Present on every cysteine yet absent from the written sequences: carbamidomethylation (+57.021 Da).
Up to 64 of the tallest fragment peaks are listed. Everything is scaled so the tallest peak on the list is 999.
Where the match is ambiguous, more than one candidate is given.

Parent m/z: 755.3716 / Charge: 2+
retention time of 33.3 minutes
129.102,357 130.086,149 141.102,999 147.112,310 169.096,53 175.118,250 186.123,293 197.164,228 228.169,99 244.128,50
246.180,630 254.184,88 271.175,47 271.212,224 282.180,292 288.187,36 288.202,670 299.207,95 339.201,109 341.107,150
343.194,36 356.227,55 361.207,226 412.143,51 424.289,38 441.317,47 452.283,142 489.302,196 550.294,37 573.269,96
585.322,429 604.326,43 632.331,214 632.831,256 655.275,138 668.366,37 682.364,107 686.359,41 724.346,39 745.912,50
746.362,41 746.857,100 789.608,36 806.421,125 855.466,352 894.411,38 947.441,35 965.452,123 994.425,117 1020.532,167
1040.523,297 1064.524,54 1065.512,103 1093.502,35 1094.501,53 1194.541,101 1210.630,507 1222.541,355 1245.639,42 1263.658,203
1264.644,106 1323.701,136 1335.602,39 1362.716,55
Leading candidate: (pyro)-QNDASRPNGAVELR
ID confidence: confident
Elemental formula: C61H100N22O23
Calculated monoisotopic mass: 1508.7332 Da
Backbone bonds with an ion: 7 of 13
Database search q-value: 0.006
Protein: Serine/threonine-protein kinase KIN2 (KIN2, P13186)
Residues: 76-89
Precursor neutral mass: 1508.729 Da
Labelled peaks:
129.102,357[?] 130.086,149[?] 141.102,999[?] 147.112,310[?] 169.096,53[?] 175.118,250[y1] 186.123,293[?] 197.164,228[?] 228.169,99[?] 244.128,50[?]
246.180,630[?] 254.184,88[?] 271.175,47[y2-NH3] 271.212,224[?] 282.180,292[?] 288.187,36[?] 288.202,670[y2] 299.207,95[?] 339.201,109[?] 341.107,150[b3]
343.194,36[?] 356.227,55[?] 361.207,226[?] 412.143,51[b4] 424.289,38[?] 441.317,47[?] 452.283,142[?] 489.302,196[?] 550.294,37[?] 573.269,96[?]
585.322,429[y11^2] 604.326,43[?] 632.331,214[?] 632.831,256[?] 655.275,138[b6] 668.366,37[?] 682.364,107[?] 686.359,41[?] 724.346,39[?] 745.912,50[?]
746.362,41[parent-H2O^2] 746.857,100[parent-NH3^2] 789.608,36[?] 806.421,125[?] 855.466,352[y8] 894.411,38[?] 947.441,35[?] 965.452,123[?] 994.425,117[b10] 1020.532,167[?]
1040.523,297[?] 1064.524,54[?] 1065.512,103[?] 1093.502,35[b11] 1094.501,53[?] 1194.541,101[a12] 1210.630,507[?] 1222.541,355[b12] 1245.639,42[?] 1263.658,203[?]
1264.644,106[?] 1323.701,136[?] 1335.602,39[?] 1362.716,55[?]

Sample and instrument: The biological source of the sample is Saccharomyces cerevisiae. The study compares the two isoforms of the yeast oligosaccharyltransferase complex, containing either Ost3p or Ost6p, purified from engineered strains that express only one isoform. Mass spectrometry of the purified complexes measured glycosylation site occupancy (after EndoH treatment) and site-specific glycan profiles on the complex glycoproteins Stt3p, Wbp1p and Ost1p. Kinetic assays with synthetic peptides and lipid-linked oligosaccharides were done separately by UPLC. The sample: strain: BY4742 derivative; material: purified oligosaccharyltransferase complex; genotype: OST3 complex only (ost6 deletion, OST3 overexpression, OST4-1D4 tag); extract: tryptic peptides, EndoH deglycosylated. The proteins were cleaved with trypsin. MS instrument: Q Exactive | fragmentation: HCD.